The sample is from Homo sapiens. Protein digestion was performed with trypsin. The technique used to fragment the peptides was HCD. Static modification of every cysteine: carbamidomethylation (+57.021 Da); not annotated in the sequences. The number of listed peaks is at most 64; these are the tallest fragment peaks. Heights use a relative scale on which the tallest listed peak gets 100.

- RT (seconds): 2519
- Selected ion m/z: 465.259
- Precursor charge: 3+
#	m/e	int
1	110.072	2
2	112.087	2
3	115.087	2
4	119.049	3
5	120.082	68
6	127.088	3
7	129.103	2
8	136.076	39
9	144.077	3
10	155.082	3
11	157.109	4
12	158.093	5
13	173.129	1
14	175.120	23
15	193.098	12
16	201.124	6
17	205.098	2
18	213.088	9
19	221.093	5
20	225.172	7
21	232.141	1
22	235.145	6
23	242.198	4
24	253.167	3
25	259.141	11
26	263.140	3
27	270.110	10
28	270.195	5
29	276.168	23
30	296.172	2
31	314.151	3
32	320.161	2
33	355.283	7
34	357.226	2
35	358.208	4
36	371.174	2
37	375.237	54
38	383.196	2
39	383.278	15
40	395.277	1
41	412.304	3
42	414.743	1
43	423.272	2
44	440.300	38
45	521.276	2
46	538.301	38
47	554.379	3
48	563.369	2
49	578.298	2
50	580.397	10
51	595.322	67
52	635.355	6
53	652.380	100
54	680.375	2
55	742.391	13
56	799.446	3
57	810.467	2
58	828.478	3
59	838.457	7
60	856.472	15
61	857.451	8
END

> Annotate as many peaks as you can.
{"y1 +R": 175.120, "y2 +T": 276.168, "y3 +V": 375.237, "y4 +Y": 538.301, "y5 +G": 595.322, "y6 +F": 742.391, "b2 +RI": 270.195, "b3 +L": 383.278, "b4 +G": 440.300, "b6 +PD": 652.380, "b7 +F": 799.446, "b8 +G": 856.472, "y1-H2O": 157.109, "y1-NH3": 158.093, "y2-NH3": 259.141, "y3-H2O": 357.226, "y3-NH3": 358.208, "y4-NH3": 521.276, "y5-NH3": 578.298, "b2-NH3": 253.167, "b2-NH3²⁺": 127.088, "b4-NH3": 423.272, "b6-NH3": 635.355, "b8-H2O": 838.457, "a2": 242.198, "a3": 355.283, "a4": 412.304, "a8": 828.478, "int(GP)": 155.082, "int(VT-CO)": 173.129, "int(GY-CO)": 193.098, "int(VT)": 201.124, "int(FG)": 205.098, "int(PD)": 213.088, "int(GY)": 221.093, "int(YV-CO)": 235.145, "int(YV)": 263.140, "int(GPD)": 270.110, "int(GYV)": 320.161, "int(LGPD)": 383.196, "imm(R-NH3)": 112.087, "imm(F)": 120.082, "imm(Y)": 136.076}

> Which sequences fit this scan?
RILGPDFGYVTR (99%)